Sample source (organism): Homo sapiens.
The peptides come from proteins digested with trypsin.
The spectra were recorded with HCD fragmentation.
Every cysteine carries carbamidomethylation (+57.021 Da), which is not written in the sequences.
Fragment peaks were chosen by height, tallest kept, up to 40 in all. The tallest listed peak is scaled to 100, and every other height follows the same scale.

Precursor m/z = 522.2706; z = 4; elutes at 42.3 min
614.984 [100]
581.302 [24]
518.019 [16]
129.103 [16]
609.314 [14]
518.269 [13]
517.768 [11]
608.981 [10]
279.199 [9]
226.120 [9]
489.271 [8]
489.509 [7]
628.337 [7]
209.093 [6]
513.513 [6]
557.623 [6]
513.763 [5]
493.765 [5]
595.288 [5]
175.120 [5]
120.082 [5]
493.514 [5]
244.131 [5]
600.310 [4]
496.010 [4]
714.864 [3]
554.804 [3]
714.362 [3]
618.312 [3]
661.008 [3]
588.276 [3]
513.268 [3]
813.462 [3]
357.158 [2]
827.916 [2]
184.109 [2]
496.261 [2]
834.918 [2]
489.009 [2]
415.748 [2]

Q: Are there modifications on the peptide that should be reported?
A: The answer is no.

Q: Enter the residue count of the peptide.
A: Its length is 18 residues.

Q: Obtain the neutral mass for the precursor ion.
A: 2085.053 Da; that is (m/z − 1.00728) times 4.

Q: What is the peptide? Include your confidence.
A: DKTASRGDFMFSADRLIR
P(correct): 0.99

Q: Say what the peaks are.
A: y1 +R 175.120, y4++ +RLI 279.199, y7++ +SAD 415.748, y9++ +MF 554.804, y10++ +F 628.337, y12++ +GD 714.362, y14+++ +SR 557.623, y15+++ +A 581.302, y16+++ +T 614.984, y17++++ +K 493.514, b2 +DK 244.131, y7-NH3 813.462, b2-H2O 226.120, p-H2O++++ 517.768, p-NH3++++ 518.019, immonium F 120.082, y17++++ 13C 493.765, p-NH3++++ 13C 518.269, y12++ 13C 714.864